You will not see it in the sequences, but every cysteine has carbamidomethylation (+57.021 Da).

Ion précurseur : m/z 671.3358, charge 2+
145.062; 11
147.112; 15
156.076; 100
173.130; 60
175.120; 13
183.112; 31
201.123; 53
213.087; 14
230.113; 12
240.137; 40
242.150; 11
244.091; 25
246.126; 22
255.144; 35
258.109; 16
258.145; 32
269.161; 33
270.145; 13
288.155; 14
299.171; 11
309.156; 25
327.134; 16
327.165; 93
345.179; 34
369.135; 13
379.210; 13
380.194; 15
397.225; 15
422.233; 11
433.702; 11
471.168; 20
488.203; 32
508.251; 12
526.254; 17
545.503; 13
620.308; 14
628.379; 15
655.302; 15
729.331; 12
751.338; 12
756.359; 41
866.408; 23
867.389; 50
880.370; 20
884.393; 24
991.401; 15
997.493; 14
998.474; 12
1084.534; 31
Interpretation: GSISIQTEEQIH, almost certain, 99%
Mods: none; Chemical formula: C56H92N16O22; Monoisotopic mass: 1340.6572 Da; Precursor mass error: -0.1 ppm; Share of listed intensity explained: 72%; Bond coverage: 10 of 11; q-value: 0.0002; Protein: Semenogelin-2 (SEMG2, Q02383); Species: Homo sapiens; Precursor neutral mass: 1340.657 Da; Residues the ladder does not order: G1-S2
Peak labels:
145.062; 11 b2
147.112; 15 ?
156.076; 100 y1
173.130; 60 internal-SI-CO
175.120; 13 ?
183.112; 31 internal-SI-H2O
201.123; 53 internal-SI
213.087; 14 ?
230.113; 12 internal-QT
240.137; 40 b3-H2O
242.150; 11 internal-IQ
244.091; 25 ?
246.126; 22 ?
255.144; 35 ?
258.109; 16 internal-EQ
258.145; 32 b3
269.161; 33 y2
270.145; 13 internal-SIS-H2O
288.155; 14 internal-SIS
299.171; 11 ?
309.156; 25 ?
327.134; 16 ?
327.165; 93 b4-H2O
345.179; 34 b4
369.135; 13 ?
379.210; 13 y3-H2O
380.194; 15 y3-NH3
397.225; 15 y3
422.233; 11 ?
433.702; 11 y7-H2O^2
471.168; 20 ?
488.203; 32 internal-QTEE
508.251; 12 y4-H2O
526.254; 17 y4
545.503; 13 ?
620.308; 14 ?
628.379; 15 ?
655.302; 15 y5
729.331; 12 ?
751.338; 12 ?
756.359; 41 y6
866.408; 23 y7-H2O
867.389; 50 y7-NH3
880.370; 20 ?
884.393; 24 y7
991.401; 15 ?
997.493; 14 y8
998.474; 12 ?
1084.534; 31 y9

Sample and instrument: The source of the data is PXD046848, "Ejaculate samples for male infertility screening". Species: Homo sapiens. Recorded for this sample: material: seminal plasma; clinical group: healthy normozoospermic fertile. Digestion protease: trypsin. MS/MS acquired on Q Exactive HF.